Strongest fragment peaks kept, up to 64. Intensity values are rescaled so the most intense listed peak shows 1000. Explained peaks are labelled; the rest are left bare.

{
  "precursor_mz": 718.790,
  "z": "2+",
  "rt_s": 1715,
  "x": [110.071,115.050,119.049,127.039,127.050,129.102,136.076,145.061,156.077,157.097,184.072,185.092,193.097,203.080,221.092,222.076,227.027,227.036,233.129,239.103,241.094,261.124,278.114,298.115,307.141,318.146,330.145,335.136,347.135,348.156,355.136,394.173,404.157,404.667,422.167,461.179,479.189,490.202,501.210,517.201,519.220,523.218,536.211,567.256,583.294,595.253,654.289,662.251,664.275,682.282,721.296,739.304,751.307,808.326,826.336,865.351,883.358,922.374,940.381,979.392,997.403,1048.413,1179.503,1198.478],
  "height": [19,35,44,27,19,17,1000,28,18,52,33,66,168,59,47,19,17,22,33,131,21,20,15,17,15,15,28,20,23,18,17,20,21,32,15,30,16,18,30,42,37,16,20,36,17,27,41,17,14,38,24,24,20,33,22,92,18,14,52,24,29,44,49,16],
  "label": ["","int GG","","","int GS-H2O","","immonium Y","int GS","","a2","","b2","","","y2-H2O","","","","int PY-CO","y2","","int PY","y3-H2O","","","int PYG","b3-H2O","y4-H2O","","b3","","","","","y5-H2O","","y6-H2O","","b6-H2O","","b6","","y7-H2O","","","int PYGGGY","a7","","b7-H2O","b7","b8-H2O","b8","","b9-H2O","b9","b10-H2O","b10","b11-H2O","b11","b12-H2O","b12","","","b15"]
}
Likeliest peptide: SPYGGGYGSGGGSGGYG (near certain, 99%)
PTMs: none
Elemental formula: C61H81N17O24
Monoisotopic mass: 1435.5640 Da
Intensity explained: 70%
Bonds covered: 10 of 16
Species: Homo sapiens
Stretches of unproven order: S1-P2, S13-G15, Y16-G17

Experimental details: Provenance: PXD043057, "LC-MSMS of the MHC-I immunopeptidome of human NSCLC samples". Species sampled: Homo sapiens. Sample conditions: material: lung tumor tissue; clinical group: non-small cell lung carcinoma; extract: MHC class I immunoprecipitation (W6/32), eluted peptides. Digestion: none; peptides measured without protease treatment. The mass spectrometer used for acquisition was orbitrap.